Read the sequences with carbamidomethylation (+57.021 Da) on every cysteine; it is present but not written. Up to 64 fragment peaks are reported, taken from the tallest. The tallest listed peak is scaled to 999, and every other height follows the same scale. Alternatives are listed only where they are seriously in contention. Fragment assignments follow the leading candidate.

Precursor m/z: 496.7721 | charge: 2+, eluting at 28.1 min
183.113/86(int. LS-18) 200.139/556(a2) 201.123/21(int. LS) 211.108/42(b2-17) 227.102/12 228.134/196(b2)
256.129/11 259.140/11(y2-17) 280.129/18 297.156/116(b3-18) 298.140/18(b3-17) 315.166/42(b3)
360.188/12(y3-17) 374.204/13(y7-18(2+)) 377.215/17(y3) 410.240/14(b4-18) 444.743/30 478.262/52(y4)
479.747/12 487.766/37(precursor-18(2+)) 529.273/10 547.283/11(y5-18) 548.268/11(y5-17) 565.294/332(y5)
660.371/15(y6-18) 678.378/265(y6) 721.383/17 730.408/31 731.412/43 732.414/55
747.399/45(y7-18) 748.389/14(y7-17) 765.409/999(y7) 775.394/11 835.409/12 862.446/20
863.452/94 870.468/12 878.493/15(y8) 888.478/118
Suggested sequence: NLSISTTTR (confidence 0.99)
Formula: C40H73N13O16 | Theoretical neutral mass: 991.5298 Da | Precursor mass error: -0.2 ppm | Explained intensity: 85% | Bonds covered: 6 of 8 | Taxon: Chaetomium thermophilum

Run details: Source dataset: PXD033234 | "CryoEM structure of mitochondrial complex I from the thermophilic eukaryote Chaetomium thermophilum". Taxonomy: Thermochaetoides thermophila. Recorded for this sample: material: purified mitochondrial complex I. Enzyme: trypsin. Mass spectrometer Orbitrap Fusion Lumos, fragmentation HCD.